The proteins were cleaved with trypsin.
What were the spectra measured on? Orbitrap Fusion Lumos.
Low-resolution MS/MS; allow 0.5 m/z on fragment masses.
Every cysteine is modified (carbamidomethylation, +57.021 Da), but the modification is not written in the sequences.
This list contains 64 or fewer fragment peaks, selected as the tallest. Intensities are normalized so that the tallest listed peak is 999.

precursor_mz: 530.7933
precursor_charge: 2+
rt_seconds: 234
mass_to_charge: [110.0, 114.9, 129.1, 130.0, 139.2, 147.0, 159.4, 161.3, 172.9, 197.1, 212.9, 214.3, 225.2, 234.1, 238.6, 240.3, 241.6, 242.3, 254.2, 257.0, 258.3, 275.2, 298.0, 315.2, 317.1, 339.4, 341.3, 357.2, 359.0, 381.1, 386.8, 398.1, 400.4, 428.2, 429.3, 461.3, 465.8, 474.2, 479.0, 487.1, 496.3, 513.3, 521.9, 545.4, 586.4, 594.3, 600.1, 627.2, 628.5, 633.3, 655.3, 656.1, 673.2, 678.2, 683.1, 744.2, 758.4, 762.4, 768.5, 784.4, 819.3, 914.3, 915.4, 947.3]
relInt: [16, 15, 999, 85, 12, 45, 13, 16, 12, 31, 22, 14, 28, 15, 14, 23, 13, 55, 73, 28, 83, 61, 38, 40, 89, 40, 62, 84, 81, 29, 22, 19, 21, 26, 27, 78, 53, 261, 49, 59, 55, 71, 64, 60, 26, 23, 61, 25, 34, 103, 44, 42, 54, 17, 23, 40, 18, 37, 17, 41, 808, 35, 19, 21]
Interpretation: LKGETAWQK
Match confidence: 0.99
PTMs: none | Bond coverage: 7 of 8 | Precursor neutral mass: 1059.572 Da
Assignments: y(1)-H2O (129.1); y(1) (147.0); b(2)-NH3 (225.2); y(2)-H2O (257.0); y(2)-NH3 or y(4)-NH3 2+ (258.3); y(2) (275.2); y(5) 2+ (317.1); b(4) (428.2); y(3) (461.3); y(8) 2+ (474.2); y(5) (633.3); y(6)-H2O (744.2); y(6) (762.4); y(7) (819.3); b(8) (914.3); b(8) M+1 (915.4); y(8) (947.3)